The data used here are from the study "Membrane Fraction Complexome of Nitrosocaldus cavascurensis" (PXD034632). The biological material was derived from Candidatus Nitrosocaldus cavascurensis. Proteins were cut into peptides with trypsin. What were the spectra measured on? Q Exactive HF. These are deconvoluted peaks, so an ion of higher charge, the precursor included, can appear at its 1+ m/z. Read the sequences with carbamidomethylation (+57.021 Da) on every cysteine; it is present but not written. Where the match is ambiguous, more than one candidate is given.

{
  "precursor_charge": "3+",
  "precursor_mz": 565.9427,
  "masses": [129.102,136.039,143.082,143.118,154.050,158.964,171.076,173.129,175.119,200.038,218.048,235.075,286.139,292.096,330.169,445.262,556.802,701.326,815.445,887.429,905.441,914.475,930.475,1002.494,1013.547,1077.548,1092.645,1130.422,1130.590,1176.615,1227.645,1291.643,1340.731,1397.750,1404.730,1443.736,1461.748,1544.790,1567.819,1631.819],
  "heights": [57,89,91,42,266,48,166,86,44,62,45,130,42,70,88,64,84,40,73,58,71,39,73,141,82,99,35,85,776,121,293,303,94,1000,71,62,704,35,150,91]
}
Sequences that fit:
1) SM[+15.9949]GIDVVM[+15.9949]LTGDNRR, probability 0.99
Mods: oxidation on M2 and oxidation on M8
Chemical formula: C67H118N22O25S2
Matched intensity: 58%
Backbone bonds with an ion: 7 of 14
Precursor neutral mass: 1694.806 Da
Residues whose order the peaks leave open: S1-M2, V7-D12, N13-R14
Peak labels: 171.076 = b(2)-CH4SO; 175.119 = y(1); 235.075 = b(2); 286.139 = internal-GID; 292.096 = b(3); 445.262 = y(3); 701.326 = y(6)-NH3; 914.475 = y(8)-CH4SO; 1013.547 = y(9)-CH4SO; 1077.548 = y(9); 1176.615 = y(10); 1227.645 = y(11)-CH4SO; 1291.643 = y(11); 1340.731 = y(12)-CH4SO; 1397.750 = y(13)-CH4SO; 1404.730 = y(12); 1443.736 = y(13)-H2O; 1461.748 = y(13); 1544.790 = y(14)-CH4SO